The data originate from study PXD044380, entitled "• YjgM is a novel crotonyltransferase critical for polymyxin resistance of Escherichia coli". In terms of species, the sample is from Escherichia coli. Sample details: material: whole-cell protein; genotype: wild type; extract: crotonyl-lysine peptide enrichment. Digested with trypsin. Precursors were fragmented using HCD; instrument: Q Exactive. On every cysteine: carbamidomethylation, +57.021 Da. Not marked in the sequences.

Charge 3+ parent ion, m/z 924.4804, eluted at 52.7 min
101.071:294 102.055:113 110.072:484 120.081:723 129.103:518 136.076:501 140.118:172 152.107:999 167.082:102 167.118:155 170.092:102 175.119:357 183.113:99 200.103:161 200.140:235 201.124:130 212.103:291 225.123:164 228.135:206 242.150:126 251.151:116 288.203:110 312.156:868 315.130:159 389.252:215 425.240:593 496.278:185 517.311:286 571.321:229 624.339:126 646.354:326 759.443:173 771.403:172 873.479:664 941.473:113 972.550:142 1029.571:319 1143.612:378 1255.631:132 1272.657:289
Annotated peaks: 312.156 (b2); 120.081 (immonium F); 873.479 (y7); 425.240 (b3); 1143.612 (y10); 175.119 (y1); 646.354 (y5); 1029.571 (y9); 101.071 (immonium Q); 1272.657 (y11); 517.311 (y4); 200.140 (int. NL-28); 389.252 (y3); 228.135 (int. NL); 496.278 (b4); 759.443 (y6); 771.403 (b6); 200.103 (int. AQ); 315.130 (int. QAD); 972.550 (y8); 1255.631 (y11-17); 201.124 (int. SL); 242.150 (int. LQ); 624.339 (b5); 941.473 (b8-18); 102.055 (immonium E); 288.203 (y2); 183.113 (int. SL-18)
Sequences that fit:
* DK[Crotonyl]LAQFTSLQADLENGVNLEQTIR (prob. 0.99)
PTMs: crotonylation on K2
Precursor error: +2.0 ppm
Bond coverage: 16 of 23
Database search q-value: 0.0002
Protein match: Formate acetyltransferase 1 (pflB, P09373)
Precursor neutral mass: 2770.419 Da
Residues the ladder does not order: D1-K2, T7-L13